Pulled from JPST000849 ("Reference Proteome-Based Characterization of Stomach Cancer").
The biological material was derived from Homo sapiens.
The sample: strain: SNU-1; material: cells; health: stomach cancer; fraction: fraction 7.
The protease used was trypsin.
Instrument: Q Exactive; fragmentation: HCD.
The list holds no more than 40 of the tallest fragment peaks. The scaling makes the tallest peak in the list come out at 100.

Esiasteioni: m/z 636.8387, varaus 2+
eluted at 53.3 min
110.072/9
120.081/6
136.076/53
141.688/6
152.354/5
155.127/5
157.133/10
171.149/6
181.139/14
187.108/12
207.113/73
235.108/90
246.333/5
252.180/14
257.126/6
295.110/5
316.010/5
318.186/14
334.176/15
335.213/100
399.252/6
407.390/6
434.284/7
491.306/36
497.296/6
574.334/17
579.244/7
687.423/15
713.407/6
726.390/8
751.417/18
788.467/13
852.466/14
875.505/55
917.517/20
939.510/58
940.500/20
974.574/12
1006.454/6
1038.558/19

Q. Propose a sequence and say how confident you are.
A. AYVSTLM(+15.99)GVPGR(+6.02)
Chance of being right: 99%
Other possibilities: -

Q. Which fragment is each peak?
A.
  181.139 y1
  335.213 y3
  434.284 y4
  491.306 y5
  751.417 y7
  852.466 y8
  939.510 y9
  1038.558 y10
  235.108 b2
  334.176 b3
  318.186 y3-NH3
  687.423 y7-CH4SO
  875.505 y9-CH4SO
  974.574 y10-CH4SO
  207.113 a2
  187.108 internal-VS
  136.076 immonium Y

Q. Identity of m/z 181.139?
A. The peak at m/z 181.139 is assigned to y1, which represents the last residue (R), charge 1+.